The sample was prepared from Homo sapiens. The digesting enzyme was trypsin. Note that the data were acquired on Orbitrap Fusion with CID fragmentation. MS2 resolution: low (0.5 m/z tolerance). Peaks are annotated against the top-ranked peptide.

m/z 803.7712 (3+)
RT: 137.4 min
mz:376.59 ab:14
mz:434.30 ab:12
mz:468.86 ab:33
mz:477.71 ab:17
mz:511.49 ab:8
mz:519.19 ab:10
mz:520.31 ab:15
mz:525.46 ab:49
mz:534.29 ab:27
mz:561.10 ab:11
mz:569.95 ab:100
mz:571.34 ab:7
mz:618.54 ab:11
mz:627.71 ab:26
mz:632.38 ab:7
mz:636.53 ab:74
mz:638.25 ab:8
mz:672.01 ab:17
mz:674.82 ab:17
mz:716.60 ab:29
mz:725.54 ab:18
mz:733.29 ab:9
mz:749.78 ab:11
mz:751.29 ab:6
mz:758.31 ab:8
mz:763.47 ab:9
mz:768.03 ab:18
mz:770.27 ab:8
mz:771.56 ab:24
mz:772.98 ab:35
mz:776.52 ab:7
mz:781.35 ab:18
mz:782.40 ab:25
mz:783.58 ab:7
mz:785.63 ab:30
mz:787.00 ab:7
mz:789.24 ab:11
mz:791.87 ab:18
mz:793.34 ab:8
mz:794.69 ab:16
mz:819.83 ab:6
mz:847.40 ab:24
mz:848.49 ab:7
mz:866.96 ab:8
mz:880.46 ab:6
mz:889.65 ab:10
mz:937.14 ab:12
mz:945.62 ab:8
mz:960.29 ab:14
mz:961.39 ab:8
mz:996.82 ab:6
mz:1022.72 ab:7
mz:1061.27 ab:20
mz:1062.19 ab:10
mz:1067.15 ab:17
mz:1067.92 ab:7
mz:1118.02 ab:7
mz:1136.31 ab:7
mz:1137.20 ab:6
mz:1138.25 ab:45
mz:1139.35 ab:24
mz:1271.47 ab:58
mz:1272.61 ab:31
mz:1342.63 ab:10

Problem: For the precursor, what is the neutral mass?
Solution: 2408.292 Da. Working: subtract the proton mass 1.00728 from the m/z, then multiply by 3.

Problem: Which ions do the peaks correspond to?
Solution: 519.19: y5; 733.29: y7 +TI; 847.40: y8 +N; 960.29: y9 +L; 1061.27: y10 +T; 1271.47: y12 +PI; 636.53: y12++; 1342.63: y13 +A; 672.01: y13++; 771.56: y15++ +SL; 638.25: b4; 376.59: b5++ +N; 866.96: b6 +D; 434.30: b6++; 477.71: b7++ +S; 534.29: b8++ +L; 1138.25: b9 +A; 569.95: b9++; 618.54: b10++ +P; 674.82: b11++ +I; 725.54: b12++ +T; 889.65: b15++ +LNT; 945.62: b16++ +I; 1118.02: b20++; 1022.72: b18-H2O++; 1067.15: b8 or b19++; 848.49: y8 13C; 961.39: y9 13C; 1062.19: y10 13C; 1139.35: b9 13C; 1272.61: y12 13C

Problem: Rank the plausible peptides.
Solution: [+229.1629]-AEHANDSLAPITLNTITAATR
Confidence in the match: very high
Alternatives: nothing close